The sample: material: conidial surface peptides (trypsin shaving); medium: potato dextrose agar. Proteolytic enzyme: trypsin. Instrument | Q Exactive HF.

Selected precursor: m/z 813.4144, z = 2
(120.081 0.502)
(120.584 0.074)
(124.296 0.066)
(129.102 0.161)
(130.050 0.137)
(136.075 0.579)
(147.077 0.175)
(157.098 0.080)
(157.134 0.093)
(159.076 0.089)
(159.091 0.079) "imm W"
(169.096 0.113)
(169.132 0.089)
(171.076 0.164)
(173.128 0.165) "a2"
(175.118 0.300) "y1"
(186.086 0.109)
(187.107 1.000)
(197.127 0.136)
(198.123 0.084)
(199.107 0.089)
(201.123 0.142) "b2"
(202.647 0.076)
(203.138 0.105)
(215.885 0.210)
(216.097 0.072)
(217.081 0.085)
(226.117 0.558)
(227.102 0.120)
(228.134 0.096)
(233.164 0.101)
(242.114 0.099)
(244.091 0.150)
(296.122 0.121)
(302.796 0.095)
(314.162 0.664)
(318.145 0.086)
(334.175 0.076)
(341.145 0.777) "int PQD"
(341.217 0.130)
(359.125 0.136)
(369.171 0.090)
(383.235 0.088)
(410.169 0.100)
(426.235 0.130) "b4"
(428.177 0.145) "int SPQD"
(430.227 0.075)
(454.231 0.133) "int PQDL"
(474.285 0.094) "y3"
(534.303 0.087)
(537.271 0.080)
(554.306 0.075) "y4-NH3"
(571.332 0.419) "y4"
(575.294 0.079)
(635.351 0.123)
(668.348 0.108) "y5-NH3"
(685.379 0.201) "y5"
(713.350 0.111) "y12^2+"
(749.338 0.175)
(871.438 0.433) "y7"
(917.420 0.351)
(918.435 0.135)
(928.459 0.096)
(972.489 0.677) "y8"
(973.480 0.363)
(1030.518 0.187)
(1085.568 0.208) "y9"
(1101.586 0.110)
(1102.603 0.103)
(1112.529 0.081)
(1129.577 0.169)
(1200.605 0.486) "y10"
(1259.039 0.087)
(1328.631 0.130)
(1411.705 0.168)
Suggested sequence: LSPQDLTGENPLWR (high, 99%)
Modifications: none
Chemical formula: C72H112N20O23
Monoisotopic mass: 1624.8209 Da
Precursor mass error: -4.1 ppm
Bonds covered: 9 of 13
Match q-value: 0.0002